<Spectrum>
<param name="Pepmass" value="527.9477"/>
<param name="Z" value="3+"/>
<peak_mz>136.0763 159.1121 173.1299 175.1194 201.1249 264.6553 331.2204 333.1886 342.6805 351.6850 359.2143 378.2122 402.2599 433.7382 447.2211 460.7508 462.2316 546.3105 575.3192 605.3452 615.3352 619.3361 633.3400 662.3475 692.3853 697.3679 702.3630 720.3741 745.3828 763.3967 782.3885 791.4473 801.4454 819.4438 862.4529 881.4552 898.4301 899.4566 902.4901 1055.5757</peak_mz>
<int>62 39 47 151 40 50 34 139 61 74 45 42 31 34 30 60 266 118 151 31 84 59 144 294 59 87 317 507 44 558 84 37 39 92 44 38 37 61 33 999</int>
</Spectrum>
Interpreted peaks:
internal-VT-CO	173.1299
y1	175.1194
internal-VT	201.1249
b1	331.2204
y3	333.1886
b2	402.2599
y4	462.2316
b4	546.3105
y5	575.3192
a5	605.3452
b5-H2O	615.3352
b5	633.3400
y6	662.3475
b6-H2O	702.3630
b6	720.3741
y7-H2O	745.3828
y7	763.3967
a7	791.4473
b7	819.4438
Best candidate: (+229.16)-TASGSSVTSLEGTR
Conf.: 99%
Mods: a TMT 6/10/11-plex tag on the N-terminus; Mass error: +0.3 ppm; Cleavages seen: 11 of 13; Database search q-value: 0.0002; Protein match: Protein NDRG1 (Ndrg1, Q62433); Protein's organism: Mus musculus; Observed mass: 1580.821 Da

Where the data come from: Sample organism: Mus musculus. The sample: material: brain myelin; mixed conditions: wild type and FA2H knockout at 6, 13 and 17 months. The sample was digested using trypsin. Measurements were performed with LTQ Orbitrap Velos as the instrument. Peaks come from MaxQuant's processed lists, in which most multiply charged fragments are given as 1+.